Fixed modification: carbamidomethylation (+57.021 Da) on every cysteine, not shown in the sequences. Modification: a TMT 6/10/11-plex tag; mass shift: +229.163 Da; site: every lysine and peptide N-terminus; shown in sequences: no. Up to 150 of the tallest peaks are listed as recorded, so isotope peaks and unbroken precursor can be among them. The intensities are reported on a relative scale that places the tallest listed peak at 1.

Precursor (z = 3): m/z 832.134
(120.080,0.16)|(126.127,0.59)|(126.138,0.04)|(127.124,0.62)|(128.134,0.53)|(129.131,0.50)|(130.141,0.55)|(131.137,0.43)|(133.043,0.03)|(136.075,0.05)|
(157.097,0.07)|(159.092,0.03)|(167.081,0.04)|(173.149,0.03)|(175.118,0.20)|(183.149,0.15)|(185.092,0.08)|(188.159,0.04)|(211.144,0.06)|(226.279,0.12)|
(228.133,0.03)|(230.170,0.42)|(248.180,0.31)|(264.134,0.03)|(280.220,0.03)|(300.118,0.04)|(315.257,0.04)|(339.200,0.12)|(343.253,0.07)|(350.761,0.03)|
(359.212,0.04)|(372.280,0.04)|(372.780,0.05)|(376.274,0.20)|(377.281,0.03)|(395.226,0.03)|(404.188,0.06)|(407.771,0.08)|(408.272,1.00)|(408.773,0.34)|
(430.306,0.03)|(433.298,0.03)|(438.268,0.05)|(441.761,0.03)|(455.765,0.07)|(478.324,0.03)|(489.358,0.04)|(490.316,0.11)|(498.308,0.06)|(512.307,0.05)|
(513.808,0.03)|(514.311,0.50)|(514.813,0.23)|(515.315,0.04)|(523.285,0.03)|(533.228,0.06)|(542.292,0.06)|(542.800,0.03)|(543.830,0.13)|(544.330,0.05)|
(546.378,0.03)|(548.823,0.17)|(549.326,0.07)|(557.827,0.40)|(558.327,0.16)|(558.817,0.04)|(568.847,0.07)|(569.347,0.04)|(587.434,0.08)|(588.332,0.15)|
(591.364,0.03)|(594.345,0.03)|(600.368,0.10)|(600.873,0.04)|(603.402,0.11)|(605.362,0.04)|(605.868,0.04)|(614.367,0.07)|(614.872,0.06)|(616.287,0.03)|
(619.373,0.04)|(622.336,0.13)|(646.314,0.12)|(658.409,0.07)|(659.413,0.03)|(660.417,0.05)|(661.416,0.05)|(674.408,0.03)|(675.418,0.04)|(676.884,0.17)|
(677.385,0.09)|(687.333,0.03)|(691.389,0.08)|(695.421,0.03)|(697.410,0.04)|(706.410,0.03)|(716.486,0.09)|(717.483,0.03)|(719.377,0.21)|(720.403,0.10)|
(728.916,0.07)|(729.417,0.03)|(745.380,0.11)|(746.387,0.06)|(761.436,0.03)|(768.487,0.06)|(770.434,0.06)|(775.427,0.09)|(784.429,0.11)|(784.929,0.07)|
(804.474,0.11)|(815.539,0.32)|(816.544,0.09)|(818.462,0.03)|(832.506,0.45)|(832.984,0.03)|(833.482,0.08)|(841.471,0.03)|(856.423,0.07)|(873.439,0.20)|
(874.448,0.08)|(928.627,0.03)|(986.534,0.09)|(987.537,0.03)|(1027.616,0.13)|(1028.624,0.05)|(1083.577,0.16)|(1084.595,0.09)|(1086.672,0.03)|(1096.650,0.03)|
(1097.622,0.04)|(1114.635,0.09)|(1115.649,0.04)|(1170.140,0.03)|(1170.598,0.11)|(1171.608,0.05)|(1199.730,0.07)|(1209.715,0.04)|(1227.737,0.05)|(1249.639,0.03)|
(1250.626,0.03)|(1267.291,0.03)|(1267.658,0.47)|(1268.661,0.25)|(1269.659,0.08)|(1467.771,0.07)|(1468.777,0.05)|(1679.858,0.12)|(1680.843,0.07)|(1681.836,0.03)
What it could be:
1) KLDPDSIPSPIQVIENDR (confidence 0.99)
Elemental formula: C104[13C]8H186N26[15N]2O35
Monoisotopic mass: 2493.3844 Da
Explained intensity: 66%
Bond coverage: 15 of 17
From protein: Protein transport protein Sec24D (SEC24D, O94855)
Protein positions: 258-275
Matched peaks:
- 126.127: tag reporter
- 127.124: tag reporter
- 128.134: tag reporter
- 129.131: tag reporter
- 130.141: tag reporter
- 131.137: tag reporter
- 157.097: int. PS-CO
- 167.081: int. PS-H2O
- 175.118: y1
- 183.149: int. IP-CO
- 185.092: int. PS
- 211.144: int. IP
- 228.133: int. QV
- 230.170: whole tag
- 300.118: int. PDS
- 339.200: int. PIQ
- 350.761: b2^2
- 395.226: int. IPSP
- 404.188: y3
- 408.272: b3^2
- 408.773: b3^2 13C
- 438.268: int. PIQV
- 514.311: b5^2
- 514.813: b5^2 13C
- 515.315: b5^2 13C2
- 523.285: int. PSPIQ
- 533.228: y4
- 542.292: y9^2
- 548.823: b6-H2O^2
- 549.326: b6-H2O^2 13C
- 557.827: b6^2
- 558.327: b6^2 13C
- 587.434: b1
- 605.362: b7-H2O^2
- 605.868: b7-H2O^2 13C
- 614.367: b7^2
- 614.872: b7^2 13C
- 646.314: y5
- 697.410: b9-H2O^2
- 706.410: b9^2
- 745.380: y6
- 746.387: y6 13C
- 815.539: b3
- 816.544: b3 13C
- 856.423: y7-NH3
- 873.439: y7
- 874.448: y7 13C
- 986.534: y8
- 987.537: y8 13C
- 1027.616: b5
- 1028.624: b5 13C
- 1083.577: y9
- 1096.650: b6-H2O
- 1097.622: b6-NH3
- 1114.635: b6
- 1170.598: y10
- 1171.608: y10 13C
- 1199.730: a7
- 1209.715: b7-H2O
- 1227.737: b7
- 1249.639: y11-H2O
- 1250.626: y11-NH3
- 1267.658: y11
- 1268.661: y11 13C
- 1269.659: y11 13C2
- 1467.771: y13
- 1468.777: y13 13C
- 1679.858: y15

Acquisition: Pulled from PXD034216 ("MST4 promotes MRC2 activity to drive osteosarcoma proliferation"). Sampled organism(s): Homo sapiens. Sample details: strain: SaOS-2; material: osteosarcoma cells; tmt mix: MST4 overexpression and empty vector control, three replicates each. Digestion: trypsin. MS2 spectra: HCD, acquired on Orbitrap Fusion.